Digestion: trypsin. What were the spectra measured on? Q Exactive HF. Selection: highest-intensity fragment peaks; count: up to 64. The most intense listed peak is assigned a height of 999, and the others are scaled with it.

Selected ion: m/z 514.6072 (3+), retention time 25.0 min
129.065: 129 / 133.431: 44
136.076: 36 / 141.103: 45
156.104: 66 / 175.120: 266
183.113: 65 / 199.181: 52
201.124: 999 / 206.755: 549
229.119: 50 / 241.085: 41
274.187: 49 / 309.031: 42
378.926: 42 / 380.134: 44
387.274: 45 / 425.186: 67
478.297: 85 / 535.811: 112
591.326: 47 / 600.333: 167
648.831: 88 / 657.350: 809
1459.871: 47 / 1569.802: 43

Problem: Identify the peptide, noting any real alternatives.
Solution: DINEDRVNAQLVR
Conf.: confident

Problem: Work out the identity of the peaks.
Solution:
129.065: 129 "?" / 133.431: 44 "?"
136.076: 36 "?" / 141.103: 45 "?"
156.104: 66 "?" / 175.120: 266 "y1"
183.113: 65 "?" / 199.181: 52 "?"
201.124: 999 "a2" / 206.755: 549 "?"
229.119: 50 "b2" / 241.085: 41 "?"
274.187: 49 "y2" / 309.031: 42 "?"
378.926: 42 "?" / 380.134: 44 "?"
387.274: 45 "y3" / 425.186: 67 "?"
478.297: 85 "y8 2+" / 535.811: 112 "y9 2+"
591.326: 47 "y10-H2O 2+" / 600.333: 167 "y10 2+"
648.831: 88 "y11-NH3 2+" / 657.350: 809 "y11 2+"
1459.871: 47 "?" / 1569.802: 43 "?"